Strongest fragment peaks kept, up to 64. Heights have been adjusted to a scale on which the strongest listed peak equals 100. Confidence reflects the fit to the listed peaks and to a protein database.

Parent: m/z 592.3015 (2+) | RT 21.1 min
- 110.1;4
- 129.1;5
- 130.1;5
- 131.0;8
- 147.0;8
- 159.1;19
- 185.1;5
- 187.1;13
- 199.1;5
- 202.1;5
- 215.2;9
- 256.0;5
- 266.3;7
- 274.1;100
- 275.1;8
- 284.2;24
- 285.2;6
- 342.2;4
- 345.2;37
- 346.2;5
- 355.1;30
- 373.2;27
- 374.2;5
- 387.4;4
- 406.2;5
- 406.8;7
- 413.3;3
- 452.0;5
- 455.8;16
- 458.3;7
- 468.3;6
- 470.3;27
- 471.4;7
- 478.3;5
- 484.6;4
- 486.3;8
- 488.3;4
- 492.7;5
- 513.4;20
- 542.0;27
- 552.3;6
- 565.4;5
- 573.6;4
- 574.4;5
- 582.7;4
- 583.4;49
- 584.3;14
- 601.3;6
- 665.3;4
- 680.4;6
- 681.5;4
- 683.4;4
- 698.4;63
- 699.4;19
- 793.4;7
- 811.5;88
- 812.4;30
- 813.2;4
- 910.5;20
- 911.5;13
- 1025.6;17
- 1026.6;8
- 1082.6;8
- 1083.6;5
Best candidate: TGDVLDLGEHK [99%]
Modifications: none; Elemental formula: C50H82N14O19; Mass error: +0.3 ppm; Bond coverage: 10 of 10; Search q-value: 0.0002; Taxon: Ruminiclostridium cellulolyticum; Measured neutral mass: 1182.588 Da; Residues whose order the peaks leave open: none
Labelled peaks:
- 110.1;4 [immonium H]
- 129.1;5 [y1-H2O]
- 130.1;5 [n/a]
- 131.0;8 [a2]
- 147.0;8 [y1]
- 159.1;19 [b2]
- 185.1;5 [n/a]
- 187.1;13 [n/a]
- 199.1;5 [n/a]
- 202.1;5 [n/a]
- 215.2;9 [n/a]
- 256.0;5 [b3-H2O]
- 266.3;7 [y2-H2O]
- 274.1;100 [b3]
- 275.1;8 [n/a]
- 284.2;24 [y2]
- 285.2;6 [n/a]
- 342.2;4 [n/a]
- 345.2;37 [a4]
- 346.2;5 [n/a]
- 355.1;30 [b4-H2O]
- 373.2;27 [b4]
- 374.2;5 [b4 M+1]
- 387.4;4 [n/a]
- 406.2;5 [y7++]
- 406.8;7 [n/a]
- 413.3;3 [y3]
- 452.0;5 [n/a]
- 455.8;16 [y8++]
- 458.3;7 [a5]
- 468.3;6 [b5-H2O]
- 470.3;27 [y4]
- 471.4;7 [y4 M+1]
- 478.3;5 [n/a]
- 484.6;4 [n/a]
- 486.3;8 [b5]
- 488.3;4 [n/a]
- 492.7;5 [n/a]
- 513.4;20 [y9++]
- 542.0;27 [y10++]
- 552.3;6 [n/a]
- 565.4;5 [y5-H2O]
- 573.6;4 [n/a]
- 574.4;5 [n/a]
- 582.7;4 [n/a]
- 583.4;49 [n/a]
- 584.3;14 [n/a]
- 601.3;6 [b6]
- 665.3;4 [n/a]
- 680.4;6 [y6-H2O]
- 681.5;4 [n/a]
- 683.4;4 [n/a]
- 698.4;63 [y6]
- 699.4;19 [y6 M+1]
- 793.4;7 [y7-H2O]
- 811.5;88 [y7]
- 812.4;30 [y7 M+1]
- 813.2;4 [n/a]
- 910.5;20 [y8]
- 911.5;13 [y8 M+1]
- 1025.6;17 [y9]
- 1026.6;8 [y9 M+1]
- 1082.6;8 [y10]
- 1083.6;5 [y10 M+1]

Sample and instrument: Recorded for this sample: organism: Ruminiclostridium cellulolyticum + Desulfovibrio vulgaris + Methanospirillum hungatei + Methanosaeta concilii; strain: H10 + Hildenborough + JF-1 + GP6; material: cells (quad-culture cell pellet); medium: modified VM medium with 10 g/L cellulose. Proteins were cut into peptides with trypsin. Spectra from LTQ Orbitrap Elite, fragmentation method HCD. Expect fragment mass errors of up to 0.5 m/z.